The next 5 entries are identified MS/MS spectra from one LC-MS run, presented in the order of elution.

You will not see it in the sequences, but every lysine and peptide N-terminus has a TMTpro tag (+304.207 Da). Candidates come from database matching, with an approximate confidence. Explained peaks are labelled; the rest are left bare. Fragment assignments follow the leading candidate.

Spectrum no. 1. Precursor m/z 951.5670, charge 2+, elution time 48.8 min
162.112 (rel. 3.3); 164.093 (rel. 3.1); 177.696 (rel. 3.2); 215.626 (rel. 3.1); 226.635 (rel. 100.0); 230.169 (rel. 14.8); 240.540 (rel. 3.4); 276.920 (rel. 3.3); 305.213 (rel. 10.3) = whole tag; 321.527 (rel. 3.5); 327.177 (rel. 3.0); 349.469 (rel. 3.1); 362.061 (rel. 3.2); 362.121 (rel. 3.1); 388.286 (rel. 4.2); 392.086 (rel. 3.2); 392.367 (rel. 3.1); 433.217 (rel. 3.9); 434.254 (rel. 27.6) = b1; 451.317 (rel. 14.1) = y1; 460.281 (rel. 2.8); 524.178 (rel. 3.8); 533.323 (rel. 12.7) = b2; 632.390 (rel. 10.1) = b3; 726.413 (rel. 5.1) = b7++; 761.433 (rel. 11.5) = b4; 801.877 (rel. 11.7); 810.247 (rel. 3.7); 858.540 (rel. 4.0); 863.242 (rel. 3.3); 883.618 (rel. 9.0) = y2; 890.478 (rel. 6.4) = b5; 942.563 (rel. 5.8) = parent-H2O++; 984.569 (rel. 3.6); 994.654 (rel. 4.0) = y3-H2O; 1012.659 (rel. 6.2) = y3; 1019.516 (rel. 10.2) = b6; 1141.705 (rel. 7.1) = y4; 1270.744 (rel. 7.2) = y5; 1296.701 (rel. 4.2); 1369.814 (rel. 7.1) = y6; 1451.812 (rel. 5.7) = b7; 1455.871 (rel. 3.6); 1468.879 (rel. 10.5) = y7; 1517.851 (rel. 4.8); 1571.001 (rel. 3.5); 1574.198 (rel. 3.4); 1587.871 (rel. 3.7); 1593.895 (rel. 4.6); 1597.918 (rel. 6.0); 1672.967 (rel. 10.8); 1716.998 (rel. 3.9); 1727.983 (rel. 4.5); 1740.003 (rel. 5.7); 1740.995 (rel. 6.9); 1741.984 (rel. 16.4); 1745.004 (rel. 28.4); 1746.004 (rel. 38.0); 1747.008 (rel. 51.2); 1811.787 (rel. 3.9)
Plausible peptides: {"EVVEEEKK": 0.99}
Chemical formula: C66[13C]21H147N13[15N]6O26

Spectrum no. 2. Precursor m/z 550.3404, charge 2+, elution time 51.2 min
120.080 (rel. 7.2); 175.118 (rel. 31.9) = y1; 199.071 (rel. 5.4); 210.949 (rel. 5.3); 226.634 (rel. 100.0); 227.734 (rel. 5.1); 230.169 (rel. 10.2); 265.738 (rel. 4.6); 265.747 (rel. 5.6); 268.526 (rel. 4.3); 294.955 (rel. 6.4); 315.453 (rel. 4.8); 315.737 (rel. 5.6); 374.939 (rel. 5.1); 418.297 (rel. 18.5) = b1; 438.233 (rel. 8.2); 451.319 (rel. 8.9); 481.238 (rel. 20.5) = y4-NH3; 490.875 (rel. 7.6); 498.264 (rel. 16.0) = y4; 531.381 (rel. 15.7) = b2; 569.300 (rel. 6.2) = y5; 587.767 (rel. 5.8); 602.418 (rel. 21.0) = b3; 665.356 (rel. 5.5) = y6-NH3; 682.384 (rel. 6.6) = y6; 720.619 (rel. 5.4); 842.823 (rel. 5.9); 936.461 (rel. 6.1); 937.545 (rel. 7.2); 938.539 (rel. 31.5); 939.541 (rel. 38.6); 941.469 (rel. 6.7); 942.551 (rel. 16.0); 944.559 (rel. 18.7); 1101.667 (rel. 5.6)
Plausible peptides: {"IIAPPER": 0.85, "none of these": 0.15}
Chemical formula: C44[13C]7H87N11[15N]2O13

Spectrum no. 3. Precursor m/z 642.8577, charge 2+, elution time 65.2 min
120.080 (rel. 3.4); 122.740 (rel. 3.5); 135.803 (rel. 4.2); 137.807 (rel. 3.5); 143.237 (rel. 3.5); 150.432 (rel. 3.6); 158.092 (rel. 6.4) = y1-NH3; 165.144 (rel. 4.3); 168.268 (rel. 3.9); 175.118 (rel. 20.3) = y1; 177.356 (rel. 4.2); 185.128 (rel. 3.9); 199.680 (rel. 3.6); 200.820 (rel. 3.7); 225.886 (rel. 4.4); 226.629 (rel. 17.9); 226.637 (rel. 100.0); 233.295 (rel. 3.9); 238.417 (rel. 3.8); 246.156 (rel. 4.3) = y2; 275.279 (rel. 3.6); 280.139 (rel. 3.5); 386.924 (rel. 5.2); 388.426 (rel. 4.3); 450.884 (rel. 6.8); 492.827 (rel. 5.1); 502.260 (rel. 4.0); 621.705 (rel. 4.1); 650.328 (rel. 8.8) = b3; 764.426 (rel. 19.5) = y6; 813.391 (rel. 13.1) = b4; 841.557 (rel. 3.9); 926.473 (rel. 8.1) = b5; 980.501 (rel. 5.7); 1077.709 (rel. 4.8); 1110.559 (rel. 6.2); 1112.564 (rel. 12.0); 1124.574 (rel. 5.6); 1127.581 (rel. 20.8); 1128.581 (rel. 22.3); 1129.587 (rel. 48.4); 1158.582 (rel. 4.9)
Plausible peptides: {"TDEYLLAR": 0.95}
Chemical formula: C51[13C]7H94N12[15N]2O18

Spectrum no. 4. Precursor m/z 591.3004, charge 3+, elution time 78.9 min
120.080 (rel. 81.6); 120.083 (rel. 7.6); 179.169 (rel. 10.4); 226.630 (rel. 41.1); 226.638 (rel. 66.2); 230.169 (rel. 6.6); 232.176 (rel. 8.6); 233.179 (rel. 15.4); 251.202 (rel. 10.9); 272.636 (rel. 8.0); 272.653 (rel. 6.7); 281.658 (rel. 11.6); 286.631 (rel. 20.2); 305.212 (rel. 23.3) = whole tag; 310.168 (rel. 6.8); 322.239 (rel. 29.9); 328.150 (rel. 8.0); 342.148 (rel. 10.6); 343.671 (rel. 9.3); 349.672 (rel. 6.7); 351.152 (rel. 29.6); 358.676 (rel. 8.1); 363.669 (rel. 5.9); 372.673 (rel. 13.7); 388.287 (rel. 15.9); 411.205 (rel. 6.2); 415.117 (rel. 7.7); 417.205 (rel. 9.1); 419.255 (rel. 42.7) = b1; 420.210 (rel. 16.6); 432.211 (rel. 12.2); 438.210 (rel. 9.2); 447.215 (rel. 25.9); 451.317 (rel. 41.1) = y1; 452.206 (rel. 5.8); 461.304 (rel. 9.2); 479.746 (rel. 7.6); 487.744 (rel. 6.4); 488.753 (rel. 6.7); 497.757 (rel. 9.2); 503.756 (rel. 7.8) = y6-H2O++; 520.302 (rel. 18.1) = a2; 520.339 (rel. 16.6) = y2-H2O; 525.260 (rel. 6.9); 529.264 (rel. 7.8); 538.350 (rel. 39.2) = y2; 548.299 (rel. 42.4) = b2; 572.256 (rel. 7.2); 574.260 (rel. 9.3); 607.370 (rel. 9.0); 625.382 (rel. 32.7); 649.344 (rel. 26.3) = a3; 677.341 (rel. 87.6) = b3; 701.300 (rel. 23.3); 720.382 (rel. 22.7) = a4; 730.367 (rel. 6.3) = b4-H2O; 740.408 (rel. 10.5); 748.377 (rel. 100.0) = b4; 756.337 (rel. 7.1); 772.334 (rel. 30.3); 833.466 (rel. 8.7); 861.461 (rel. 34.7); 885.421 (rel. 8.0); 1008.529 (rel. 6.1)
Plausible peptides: {"NEEAENENSK": 0.85, "none of these": 0.15}
Chemical formula: C60[13C]14H120N16[15N]4O29

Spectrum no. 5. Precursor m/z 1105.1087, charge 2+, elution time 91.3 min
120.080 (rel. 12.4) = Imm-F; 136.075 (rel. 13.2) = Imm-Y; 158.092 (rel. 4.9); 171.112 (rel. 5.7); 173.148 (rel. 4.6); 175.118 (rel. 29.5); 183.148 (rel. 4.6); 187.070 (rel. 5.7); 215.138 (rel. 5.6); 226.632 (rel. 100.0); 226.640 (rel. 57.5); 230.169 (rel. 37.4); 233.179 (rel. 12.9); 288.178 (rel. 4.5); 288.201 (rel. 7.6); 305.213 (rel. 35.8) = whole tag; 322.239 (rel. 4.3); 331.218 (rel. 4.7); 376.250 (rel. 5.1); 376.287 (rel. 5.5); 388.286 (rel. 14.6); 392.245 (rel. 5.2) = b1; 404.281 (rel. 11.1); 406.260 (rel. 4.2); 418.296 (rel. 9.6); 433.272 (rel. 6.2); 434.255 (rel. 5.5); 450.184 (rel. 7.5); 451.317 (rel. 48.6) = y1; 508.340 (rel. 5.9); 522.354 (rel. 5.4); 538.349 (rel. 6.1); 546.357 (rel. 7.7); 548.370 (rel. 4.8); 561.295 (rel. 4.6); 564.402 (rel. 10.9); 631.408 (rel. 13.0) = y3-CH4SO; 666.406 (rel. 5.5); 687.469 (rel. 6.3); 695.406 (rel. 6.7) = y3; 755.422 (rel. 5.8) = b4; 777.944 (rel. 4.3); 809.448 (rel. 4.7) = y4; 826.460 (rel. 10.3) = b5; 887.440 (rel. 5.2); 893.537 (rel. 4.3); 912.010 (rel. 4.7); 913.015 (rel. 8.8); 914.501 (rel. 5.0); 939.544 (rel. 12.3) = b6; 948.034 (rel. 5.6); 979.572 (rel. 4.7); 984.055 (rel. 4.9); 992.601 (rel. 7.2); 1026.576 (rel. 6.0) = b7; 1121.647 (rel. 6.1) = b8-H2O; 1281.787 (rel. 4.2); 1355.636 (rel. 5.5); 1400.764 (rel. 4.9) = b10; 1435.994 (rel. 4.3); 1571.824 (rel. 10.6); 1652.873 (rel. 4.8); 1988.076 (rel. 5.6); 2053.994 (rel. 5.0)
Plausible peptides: {"SLYSAISLFNNPM[Oxidation]K": 0.95}
Chemical formula: C88[13C]14H163N19[15N]4O28S

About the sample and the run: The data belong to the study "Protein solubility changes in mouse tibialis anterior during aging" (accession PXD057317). Species of origin: Mus musculus. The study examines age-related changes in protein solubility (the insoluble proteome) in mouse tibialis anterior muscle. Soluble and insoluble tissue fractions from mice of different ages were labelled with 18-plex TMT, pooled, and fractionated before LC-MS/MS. Tissue fractions run on short SDS gels, in-gel trypsin digestion, 18-plex TMT labelling, pooled, basic pH reverse-phase HPLC fractionation, nano C18 LC-MS/MS (90 min) on Orbitrap Exploris 480, data-dependent HCD. Peptides were generated by digestion with trypsin. The mass spectrometer used was Orbitrap Exploris 480, with HCD as the fragmentation method.